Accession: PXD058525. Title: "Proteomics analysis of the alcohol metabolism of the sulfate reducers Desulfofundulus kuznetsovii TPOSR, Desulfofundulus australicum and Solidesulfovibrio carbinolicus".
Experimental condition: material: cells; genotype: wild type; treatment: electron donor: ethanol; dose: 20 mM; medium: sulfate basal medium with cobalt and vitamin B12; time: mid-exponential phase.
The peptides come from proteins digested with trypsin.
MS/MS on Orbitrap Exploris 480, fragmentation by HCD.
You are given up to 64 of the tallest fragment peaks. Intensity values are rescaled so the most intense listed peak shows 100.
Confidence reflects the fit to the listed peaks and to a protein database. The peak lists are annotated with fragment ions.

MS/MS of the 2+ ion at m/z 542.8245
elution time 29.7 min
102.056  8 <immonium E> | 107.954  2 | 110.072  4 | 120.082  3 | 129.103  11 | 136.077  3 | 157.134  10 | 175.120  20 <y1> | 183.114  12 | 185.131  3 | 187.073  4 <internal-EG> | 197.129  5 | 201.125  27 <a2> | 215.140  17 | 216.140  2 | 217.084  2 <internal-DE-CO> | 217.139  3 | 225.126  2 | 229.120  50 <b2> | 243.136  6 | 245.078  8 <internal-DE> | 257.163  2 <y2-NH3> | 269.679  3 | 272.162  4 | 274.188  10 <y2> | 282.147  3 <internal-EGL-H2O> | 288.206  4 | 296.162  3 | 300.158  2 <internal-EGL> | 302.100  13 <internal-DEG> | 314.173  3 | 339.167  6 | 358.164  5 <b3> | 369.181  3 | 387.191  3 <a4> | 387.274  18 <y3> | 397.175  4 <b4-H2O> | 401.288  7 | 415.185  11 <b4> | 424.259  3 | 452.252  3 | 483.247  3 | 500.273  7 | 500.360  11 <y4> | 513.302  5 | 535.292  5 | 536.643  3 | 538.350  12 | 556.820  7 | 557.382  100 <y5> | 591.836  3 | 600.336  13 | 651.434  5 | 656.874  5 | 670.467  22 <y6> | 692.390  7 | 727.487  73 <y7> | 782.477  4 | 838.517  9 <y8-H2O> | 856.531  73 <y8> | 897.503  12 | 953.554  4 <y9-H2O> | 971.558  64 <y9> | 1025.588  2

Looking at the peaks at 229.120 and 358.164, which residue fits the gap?
They sit 129.044 apart, and that matches glutamate (E) (residue mass 129.043).

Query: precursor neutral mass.
1083.634 Da = 2 × (m/z − 1.00728).

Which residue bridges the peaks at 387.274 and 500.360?
The gap equals 113.086 and corresponds to leucine or isoleucine (L/I), which has a residue mass of 113.084.

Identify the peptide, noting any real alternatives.
LDEGLGLIVR
Confidence: confident, 99%
Apparently also in the isolation window: ELALSSKDMLHLLR (3+, m/z 542.64): b2 243.14, y2 288.21, b3 314.17, y3 401.29, y4 538.35, y5 651.43, y6 782.48, y7 897.50